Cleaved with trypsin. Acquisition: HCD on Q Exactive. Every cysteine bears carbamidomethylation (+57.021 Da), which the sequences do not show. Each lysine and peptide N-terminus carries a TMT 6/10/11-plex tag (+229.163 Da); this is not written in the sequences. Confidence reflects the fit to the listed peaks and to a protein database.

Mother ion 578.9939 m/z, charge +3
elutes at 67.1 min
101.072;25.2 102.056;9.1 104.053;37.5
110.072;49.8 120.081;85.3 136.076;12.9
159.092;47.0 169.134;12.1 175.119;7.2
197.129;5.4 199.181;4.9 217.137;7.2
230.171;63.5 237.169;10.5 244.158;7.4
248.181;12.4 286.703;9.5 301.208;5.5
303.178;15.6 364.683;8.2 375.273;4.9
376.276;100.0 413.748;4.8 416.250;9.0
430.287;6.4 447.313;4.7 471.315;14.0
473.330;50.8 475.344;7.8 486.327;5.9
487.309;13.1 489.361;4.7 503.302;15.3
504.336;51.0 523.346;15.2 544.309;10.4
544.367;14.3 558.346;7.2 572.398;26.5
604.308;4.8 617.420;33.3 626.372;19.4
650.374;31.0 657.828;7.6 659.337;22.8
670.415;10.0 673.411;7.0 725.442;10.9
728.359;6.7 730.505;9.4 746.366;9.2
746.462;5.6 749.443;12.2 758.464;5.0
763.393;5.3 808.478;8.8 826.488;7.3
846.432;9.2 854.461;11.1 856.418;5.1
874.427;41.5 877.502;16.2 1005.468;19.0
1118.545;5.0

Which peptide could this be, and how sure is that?
WQDSQMLLQK
Posterior probability: 99%
Alternative assignments: none in contention

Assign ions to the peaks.
- immonium Q, 101.07
- immonium M, 104.05
- immonium W, 159.09
- cleaved tag, 230.17
- y2-NH3++, 244.16
- y1+, 376.28
- b1+, 416.25
- y2-H2O+, 486.33
- y2-NH3+, 487.31
- y2+, 504.34
- b2+, 544.31
- y3+, 617.42
- b3+, 659.34
- b4-H2O+, 728.36
- y4+, 730.51
- b4+, 746.37
- a5+, 846.43
- b5-H2O+, 856.42
- b5+, 874.43
- b6+, 1005.47
- b7+, 1118.55

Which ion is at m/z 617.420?
m/z 617.420 is assigned as y3+, that is, the last 3 residues (LQK), charge 1+.

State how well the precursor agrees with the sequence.
The expected m/z is 578.9920, making the error +3.4 ppm.

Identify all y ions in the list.
y1, y2, y3 and y4.